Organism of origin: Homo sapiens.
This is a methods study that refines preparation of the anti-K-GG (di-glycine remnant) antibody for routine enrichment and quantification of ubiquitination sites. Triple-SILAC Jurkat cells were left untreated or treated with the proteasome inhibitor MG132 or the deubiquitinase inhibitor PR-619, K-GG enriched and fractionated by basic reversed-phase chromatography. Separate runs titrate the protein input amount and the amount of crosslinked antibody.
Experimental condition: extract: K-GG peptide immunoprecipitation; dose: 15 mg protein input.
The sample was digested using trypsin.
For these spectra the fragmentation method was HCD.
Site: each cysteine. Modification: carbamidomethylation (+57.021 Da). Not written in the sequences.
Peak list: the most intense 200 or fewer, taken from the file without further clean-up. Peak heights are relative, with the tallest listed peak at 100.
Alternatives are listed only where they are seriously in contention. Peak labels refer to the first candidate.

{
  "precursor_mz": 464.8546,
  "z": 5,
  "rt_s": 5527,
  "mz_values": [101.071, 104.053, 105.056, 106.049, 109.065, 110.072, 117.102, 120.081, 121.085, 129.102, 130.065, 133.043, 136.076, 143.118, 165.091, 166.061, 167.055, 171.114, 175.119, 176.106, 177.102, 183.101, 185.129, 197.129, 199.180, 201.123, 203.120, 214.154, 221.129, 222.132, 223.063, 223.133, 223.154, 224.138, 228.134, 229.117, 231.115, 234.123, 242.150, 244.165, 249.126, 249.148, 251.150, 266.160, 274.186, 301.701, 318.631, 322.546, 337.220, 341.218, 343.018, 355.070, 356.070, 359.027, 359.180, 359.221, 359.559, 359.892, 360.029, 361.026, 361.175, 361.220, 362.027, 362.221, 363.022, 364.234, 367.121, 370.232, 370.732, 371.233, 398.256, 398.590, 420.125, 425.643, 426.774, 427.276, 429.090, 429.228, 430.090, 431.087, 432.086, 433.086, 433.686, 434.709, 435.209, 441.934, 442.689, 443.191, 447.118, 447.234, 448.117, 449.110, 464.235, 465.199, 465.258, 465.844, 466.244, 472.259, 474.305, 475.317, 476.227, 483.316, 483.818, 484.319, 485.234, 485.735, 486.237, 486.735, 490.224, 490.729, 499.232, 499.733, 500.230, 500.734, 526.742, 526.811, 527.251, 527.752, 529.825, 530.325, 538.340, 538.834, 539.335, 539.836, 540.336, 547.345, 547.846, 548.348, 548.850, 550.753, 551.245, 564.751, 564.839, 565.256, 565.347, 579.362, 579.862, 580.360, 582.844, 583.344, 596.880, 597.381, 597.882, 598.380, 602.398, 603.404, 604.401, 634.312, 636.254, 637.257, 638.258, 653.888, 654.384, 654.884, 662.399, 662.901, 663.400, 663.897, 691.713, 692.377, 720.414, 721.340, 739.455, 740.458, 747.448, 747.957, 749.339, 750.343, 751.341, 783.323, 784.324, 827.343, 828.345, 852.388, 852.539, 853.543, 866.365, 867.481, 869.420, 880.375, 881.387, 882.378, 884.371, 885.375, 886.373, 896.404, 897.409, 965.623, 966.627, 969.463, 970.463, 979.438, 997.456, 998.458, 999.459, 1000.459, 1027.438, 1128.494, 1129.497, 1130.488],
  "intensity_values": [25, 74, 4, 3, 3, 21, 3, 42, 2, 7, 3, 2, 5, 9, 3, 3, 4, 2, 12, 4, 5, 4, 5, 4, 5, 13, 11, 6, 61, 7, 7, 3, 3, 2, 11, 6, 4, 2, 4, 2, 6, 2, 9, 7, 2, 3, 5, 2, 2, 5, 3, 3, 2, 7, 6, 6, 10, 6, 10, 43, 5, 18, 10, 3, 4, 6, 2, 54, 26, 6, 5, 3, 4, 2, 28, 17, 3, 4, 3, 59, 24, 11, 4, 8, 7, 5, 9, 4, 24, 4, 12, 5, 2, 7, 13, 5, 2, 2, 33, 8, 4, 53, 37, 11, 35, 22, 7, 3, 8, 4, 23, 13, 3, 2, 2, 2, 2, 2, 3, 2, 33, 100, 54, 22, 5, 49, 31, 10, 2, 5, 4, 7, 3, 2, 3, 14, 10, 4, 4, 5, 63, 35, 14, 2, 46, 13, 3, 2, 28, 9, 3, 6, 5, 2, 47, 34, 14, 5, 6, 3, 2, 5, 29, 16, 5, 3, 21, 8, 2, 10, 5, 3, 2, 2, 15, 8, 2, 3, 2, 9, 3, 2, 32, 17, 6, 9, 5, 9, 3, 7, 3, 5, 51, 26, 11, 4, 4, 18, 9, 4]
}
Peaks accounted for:
- 101.071: immonium Q
- 104.053: immonium M
- 105.056: immonium M 13C
- 110.072: immonium H
- 120.081: immonium F
- 121.085: immonium F 13C
- 133.043: immonium C(cam)
- 143.118: internal-GL-CO
- 171.114: internal-GL
- 175.119: y1
- 201.123: internal-LS
- 214.154: internal-QL-CO
- 221.129: a2
- 222.132: a2 13C
- 223.154: internal-LH-CO
- 228.134: internal-VQ
- 231.115: b2-H2O
- 242.150: internal-QL
- 249.126: b2
- 251.150: internal-LH
- 266.160: internal-HK
- 274.186: y2
- 301.701: y5++
- 322.546: y8+++
- 341.218: internal-VQL
- 361.220: y3
- 362.221: y3 13C
- 364.234: internal-LLH
- 370.232: y6++
- 370.732: y6++ 13C
- 371.233: y6++ 13C2
- 398.256: y10+++
- 398.590: y10+++ 13C
- 426.774: y7++
- 427.276: y7++ 13C
- 433.686: b7-H2O++
- 441.934: y11+++
- 442.689: b7++
- 443.191: b7++ 13C
- 472.259: internal-LMVQ
- 474.305: y4
- 483.316: y8++
- 483.818: y8++ 13C
- 484.319: y8++ 13C2
- 490.224: b8-H2O++
- 490.729: b8-H2O++ 13C
- 499.232: b8++
- 499.733: b8++ 13C
- 500.230: b8++ 13C2
- 500.734: b8++ 13C3
- 538.340: y9-H2O++
- 538.834: y9-NH3++
- 539.335: y9-NH3++ 13C
- 539.836: y9-NH3++ 13C2
- 540.336: y9-NH3++ 13C3
- 547.345: y9++
- 547.846: y9++ 13C
- 548.348: y9++ 13C2
- 548.850: y9++ 13C3
- 564.751: b9++
- 565.256: b9++ 13C
- 596.880: y10++
- 597.381: y10++ 13C
- 597.882: y10++ 13C2
- 598.380: y10++ 13C3
- 602.398: y5
- 603.404: y5 13C
- 604.401: y5 13C2
- 653.888: y11-NH3++
- 654.384: y11-NH3++ 13C
- 654.884: y11-NH3++ 13C2
- 662.399: y11++
- 662.901: y11++ 13C
- 663.400: y11++ 13C2
- 663.897: y11++ 13C3
- 739.455: y6
- 740.458: y6 13C
- 747.448: y13++
- 827.343: b6
- 828.345: b6 13C
- 852.539: y7
- 853.543: y7 13C
- 866.365: b7-H2O
- 884.371: b7
- 885.375: b7 13C
- 886.373: b7 13C2
- 965.623: y8
- 966.627: y8 13C
- 969.463: a8
- 970.463: a8 13C
- 979.438: b8-H2O
- 997.456: b8
- 998.458: b8 13C
- 999.459: b8 13C2
- 1000.459: b8 13C3
- 1128.494: b9
- 1129.497: b9 13C
Top candidate: TFDRFCGLMVQLLHKLSVR
Probability: 99%
Competing matches: none
Modifications: only the fixed ones; Formula: C104H170N30O26S2; Calculated mass: 2319.2344 Da; Intensity explained: 69%; Bond coverage: 14 of 18; Protein: Ribosomal RNA small subunit methyltransferase NEP1 (EMG1, Q92979); Species: Homo sapiens; Precursor neutral mass: 2319.237 Da; Order taken from the database: T1-F2, D3-C6